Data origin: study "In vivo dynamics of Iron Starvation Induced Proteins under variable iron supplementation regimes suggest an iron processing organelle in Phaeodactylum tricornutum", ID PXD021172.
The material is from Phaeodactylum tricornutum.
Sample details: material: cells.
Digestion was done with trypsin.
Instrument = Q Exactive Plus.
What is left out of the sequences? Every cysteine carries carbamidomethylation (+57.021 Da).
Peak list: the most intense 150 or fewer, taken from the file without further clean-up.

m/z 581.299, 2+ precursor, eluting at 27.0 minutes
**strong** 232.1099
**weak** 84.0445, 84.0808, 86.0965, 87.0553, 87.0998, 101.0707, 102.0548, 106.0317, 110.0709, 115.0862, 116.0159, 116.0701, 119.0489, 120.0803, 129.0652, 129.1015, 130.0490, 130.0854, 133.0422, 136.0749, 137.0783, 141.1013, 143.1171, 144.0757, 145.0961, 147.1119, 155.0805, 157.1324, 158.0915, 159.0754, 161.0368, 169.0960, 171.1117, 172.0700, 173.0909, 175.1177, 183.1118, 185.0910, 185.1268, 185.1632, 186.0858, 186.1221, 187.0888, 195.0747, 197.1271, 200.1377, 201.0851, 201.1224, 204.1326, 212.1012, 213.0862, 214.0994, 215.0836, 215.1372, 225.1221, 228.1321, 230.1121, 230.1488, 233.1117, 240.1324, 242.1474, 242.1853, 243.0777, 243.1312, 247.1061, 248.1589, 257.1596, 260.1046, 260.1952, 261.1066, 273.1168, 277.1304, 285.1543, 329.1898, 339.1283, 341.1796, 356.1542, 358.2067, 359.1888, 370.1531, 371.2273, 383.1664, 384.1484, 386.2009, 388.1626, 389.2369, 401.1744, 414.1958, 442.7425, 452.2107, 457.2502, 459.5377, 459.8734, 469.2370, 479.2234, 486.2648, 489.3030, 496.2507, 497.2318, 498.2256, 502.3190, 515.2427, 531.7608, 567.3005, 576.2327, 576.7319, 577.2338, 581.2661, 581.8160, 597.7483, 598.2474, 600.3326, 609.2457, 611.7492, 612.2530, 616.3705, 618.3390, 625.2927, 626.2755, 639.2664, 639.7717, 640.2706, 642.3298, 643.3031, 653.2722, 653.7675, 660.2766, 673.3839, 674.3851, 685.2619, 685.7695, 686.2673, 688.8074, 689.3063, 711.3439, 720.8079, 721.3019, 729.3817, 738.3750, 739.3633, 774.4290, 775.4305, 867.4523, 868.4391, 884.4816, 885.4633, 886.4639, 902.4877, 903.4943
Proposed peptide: CVQTGNIELK
Confidence: very high
PTMs: only the fixed ones
Share of listed intensity explained: 62%
Bond coverage: 7 of 9
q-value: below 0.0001
Source protein: Beta-adaptin appendage C-terminal subdomain domain-containing protein (PtAP1/2beta, B7S4C6)
Residues: 62-71
Protein's organism: Phaeodactylum tricornutum
Order not fixed by the main ion series: C1-V2, G5-N6
Fragment ions: 232.1099 -> a2 | 86.0965 -> imm L/I | 260.1046 -> b2 | 84.0445 -> imm E-H2O | 129.1015 -> y1-H2O | 885.4633 -> y8-NH3 | 147.1119 -> y1 | 133.0422 -> a1 | 84.0808 -> imm K-NH3 | 101.0707 -> imm Q | 774.4290 -> y7 | 260.1952 -> y2 | 902.4877 -> y8 | 673.3839 -> y6 | 371.2273 -> y3-H2O | 130.0854 -> y1-NH3 | 102.0548 -> imm E | 886.4639 -> y8-NH3 M+1 | 389.2369 -> y3 | 233.1117 -> a2 M+1 | 884.4816 -> y8-H2O | 388.1626 -> b3 | 775.4305 -> y7 M+1 | 442.7425 -> y8-H2O++ | 273.1168 -> int(TGN) | 212.1012 -> int(QT-H2O) | 87.0553 -> imm N | 502.3190 -> y4 | 903.4943 -> y8 M+1 | 228.1321 -> int(VQ) | 230.1121 -> int(QT) | 674.3851 -> y6 M+1 | 414.1958 -> int(GNIE) | 386.2009 -> int(VQTG) | 243.1312 -> int(IE) | 285.1543 -> int(GNI) | 172.0700 -> int(GN) | 215.1372 -> int(IE-CO) | 242.1853 -> y2-H2O | 200.1377 -> int(VQ-CO) | 87.0998 -> imm L/I M+1 | 401.1744 -> int(QTGN) | 159.0754 -> int(TG) | 261.1066 -> b2 M+1 | 144.0757 -> int(GN-CO) | 370.1531 -> b3-H2O | 660.2766 -> b6 | 225.1221 -> int(IE-H2O)